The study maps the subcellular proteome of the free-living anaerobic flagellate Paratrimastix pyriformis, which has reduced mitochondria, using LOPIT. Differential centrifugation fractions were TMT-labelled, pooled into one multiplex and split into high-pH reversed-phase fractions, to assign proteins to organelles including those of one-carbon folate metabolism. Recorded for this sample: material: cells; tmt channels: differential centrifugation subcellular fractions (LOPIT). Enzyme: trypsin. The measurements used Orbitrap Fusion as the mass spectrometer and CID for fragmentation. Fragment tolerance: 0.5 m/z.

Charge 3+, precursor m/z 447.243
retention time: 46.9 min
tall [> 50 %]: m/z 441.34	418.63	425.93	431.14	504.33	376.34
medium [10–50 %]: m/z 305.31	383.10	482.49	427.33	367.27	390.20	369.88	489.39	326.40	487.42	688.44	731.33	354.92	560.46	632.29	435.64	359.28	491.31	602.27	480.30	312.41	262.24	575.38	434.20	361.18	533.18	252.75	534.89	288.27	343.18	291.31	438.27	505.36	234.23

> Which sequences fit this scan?
(tmt)-HLEEDQALR (confident, 99%)

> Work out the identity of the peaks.
288.27	y2
305.31	b3^2+
359.28	y3
367.27	b1
369.88	b4^2+
427.33	b5^2+
431.14	y7^2+
441.34	precursor-18^3+
480.30	b2
487.42	y4 or y8^2+
491.31	b6^2+
602.27	y5
731.33	y6

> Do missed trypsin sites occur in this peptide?
None present.

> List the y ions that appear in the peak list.
y2, y3, y5, y6 and y7.

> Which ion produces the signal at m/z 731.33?
m/z 731.33 is due to y6, that is, the last 6 residues (EDQALR), charge 1+.